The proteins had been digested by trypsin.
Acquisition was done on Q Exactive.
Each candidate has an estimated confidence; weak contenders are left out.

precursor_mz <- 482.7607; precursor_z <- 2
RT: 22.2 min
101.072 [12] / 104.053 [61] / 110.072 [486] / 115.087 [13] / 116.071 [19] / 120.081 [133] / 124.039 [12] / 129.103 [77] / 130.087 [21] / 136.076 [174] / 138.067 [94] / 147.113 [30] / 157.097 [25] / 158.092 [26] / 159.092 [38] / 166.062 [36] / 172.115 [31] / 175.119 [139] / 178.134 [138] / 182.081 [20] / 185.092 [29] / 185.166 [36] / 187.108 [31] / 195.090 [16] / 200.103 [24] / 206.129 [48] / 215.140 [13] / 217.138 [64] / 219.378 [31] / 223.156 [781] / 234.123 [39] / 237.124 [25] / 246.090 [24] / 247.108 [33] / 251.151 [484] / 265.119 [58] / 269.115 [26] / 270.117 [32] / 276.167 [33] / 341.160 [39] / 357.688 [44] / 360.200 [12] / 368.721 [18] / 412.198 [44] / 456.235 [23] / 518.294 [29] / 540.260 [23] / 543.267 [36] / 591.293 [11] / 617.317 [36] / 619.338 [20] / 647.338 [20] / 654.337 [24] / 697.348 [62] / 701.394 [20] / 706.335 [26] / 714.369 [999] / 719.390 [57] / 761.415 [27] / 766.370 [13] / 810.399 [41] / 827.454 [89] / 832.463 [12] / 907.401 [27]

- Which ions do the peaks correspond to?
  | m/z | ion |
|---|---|
| 175.119 | y_1 |
| 617.317 | y_5 |
| 714.369 | y_6 |
| 357.688 | y_6++ |
| 827.454 | y_7 |
| 251.151 | b_2 |
| 158.092 | y_1-NH3 |
| 543.267 | y_4-NH3 |
| 697.348 | y_6-NH3 |
| 223.156 | a_2 |
| 200.103 | internal AQ |
| 341.160 | internal PGW |
| 412.198 | internal PGWA |
| 540.260 | internal PGWAQ |
| 101.072 | Q immonium |
| 110.072 | H immonium |
| 159.092 | W immonium |

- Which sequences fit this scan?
  HLPGWAQR
ID confidence: very high
Other contenders: none